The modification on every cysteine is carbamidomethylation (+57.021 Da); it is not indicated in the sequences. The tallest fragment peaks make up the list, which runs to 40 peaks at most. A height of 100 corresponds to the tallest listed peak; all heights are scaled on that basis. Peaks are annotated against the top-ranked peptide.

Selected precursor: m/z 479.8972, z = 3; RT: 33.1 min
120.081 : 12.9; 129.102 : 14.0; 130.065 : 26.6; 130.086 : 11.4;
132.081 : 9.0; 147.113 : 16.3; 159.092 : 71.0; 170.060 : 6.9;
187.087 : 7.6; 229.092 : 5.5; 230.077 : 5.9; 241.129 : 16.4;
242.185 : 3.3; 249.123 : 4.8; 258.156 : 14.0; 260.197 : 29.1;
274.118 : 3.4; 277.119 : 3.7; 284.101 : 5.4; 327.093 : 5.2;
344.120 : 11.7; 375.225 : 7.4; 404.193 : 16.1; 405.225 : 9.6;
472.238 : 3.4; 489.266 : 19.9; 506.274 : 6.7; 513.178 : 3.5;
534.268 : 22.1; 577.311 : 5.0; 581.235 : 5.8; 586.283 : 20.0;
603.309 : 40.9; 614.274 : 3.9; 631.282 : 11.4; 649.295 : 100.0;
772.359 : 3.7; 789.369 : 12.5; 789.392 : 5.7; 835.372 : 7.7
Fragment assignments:
147.11 y1
260.20 y2
375.23 y3
489.27 y4
603.31 y5
789.39 y6
258.16 b2
405.23 b3
534.27 b4
649.30 b5
835.37 b6
129.10 y1-H2O
130.09 y1-NH3
242.19 y2-H2O
472.24 y4-NH3
586.28 y5-NH3
772.36 y6-NH3
241.13 b2-NH3
631.28 b5-H2O
581.24 b9-NH3(2+)
506.27 a4
229.09 internal NN
230.08 internal ND
249.12 internal FE-CO
277.12 internal FE
344.12 internal NND
120.08 imm. F
159.09 imm. W
Likeliest peptide: TRFEDWNNDLK (prob. 0.99)
Chemical formula: C63H92N18O21
Theoretical neutral mass: 1436.6684 Da
Precursor error: +0.9 ppm
Matched intensity: 82%
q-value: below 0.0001
Protein: Uncharacterized protein (SMACR_08016, A0A8S8ZWG8)
Protein's organism: Sordaria macrospora
Observed mass: 1436.670 Da

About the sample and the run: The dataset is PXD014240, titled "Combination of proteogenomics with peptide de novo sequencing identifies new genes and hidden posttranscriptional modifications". The biological source of the sample is Sordaria macrospora. Sample conditions: strain: R19027 (wild type); genotype: wild type; genome: PRJNA391581; material: mycelium; time: 7 days; medium: BMM liquid medium; method: trypsin digestion, pH 8. The protein sample was treated with trypsin for digestion.